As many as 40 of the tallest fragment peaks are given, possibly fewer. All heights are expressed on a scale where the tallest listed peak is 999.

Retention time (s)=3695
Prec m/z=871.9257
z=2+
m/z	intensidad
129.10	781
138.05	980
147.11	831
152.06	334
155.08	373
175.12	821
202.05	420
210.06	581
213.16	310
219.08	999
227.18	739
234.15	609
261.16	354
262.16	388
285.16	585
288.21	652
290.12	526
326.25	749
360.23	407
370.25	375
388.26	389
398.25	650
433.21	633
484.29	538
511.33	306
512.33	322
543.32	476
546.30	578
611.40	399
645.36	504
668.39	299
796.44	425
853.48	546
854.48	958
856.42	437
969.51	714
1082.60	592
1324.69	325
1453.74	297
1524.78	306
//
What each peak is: 147.11 (y1+) | 234.15 (y2+) | 484.29 (y4+) | 856.42 (y7+) | 969.51 (y8+) | 1082.60 (y9+) | 1324.69 (y11+) | 1453.74 (y12+) | 1524.78 (y13+) | 219.08 (b2+) | 290.12 (b3+) | 129.10 (y1-H2O+) | 155.08 (b2-CH4SO+)
Assignment: AM[+15.9949]AENQLINEEHISK, confident, 99%
Theoretical neutral mass: 1741.8305 Da | Mass error: +3.6 ppm | Explained intensity: 34% | Bonds covered: 9 of 14 | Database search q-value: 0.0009 | Protein's organism: Caenorhabditis elegans | Observed mass: 1741.837 Da | Residues whose order the peaks leave open: A1-M2, N5-Q6, N9-E11, H12-I13

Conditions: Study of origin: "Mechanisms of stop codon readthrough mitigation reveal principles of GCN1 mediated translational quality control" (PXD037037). Organisms in this study: Caenorhabditis elegans and Homo sapiens. Proteins were digested with trypsin. The fragmentation method was HCD, and the measurements were made on Q Exactive HF.